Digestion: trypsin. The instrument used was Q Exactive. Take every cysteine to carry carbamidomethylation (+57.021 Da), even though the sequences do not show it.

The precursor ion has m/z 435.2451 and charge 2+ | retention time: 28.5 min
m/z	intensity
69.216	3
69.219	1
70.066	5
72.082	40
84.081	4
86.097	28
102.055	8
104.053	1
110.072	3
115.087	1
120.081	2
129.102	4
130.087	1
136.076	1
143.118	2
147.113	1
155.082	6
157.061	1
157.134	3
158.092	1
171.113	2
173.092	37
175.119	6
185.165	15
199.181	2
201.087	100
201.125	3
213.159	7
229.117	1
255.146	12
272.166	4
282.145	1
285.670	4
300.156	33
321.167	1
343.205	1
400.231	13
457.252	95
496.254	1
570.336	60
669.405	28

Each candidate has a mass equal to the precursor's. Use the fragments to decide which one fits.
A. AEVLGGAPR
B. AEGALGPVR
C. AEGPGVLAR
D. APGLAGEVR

Candidate A, AEVLGGAPR.

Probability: 0.99
Interpreted peaks: y1 at 175.119, y3 at 343.205, y4 at 400.231, y5 at 457.252, y6 at 570.336, y6²⁺ at 285.670, y7 at 669.405, b2 at 201.087, b3 at 300.156, y1-NH3 at 158.092, y2-NH3 at 255.146, b3-H2O at 282.145, a2 at 173.092, int. LG-CO at 143.118, int. LG at 171.113, int. VL-CO at 185.165, int. EV-CO at 201.125, int. VL at 213.159, int. EV at 229.117, Imm-P at 70.066, Imm-V at 72.082, Imm-L/I at 86.097, Imm-E at 102.055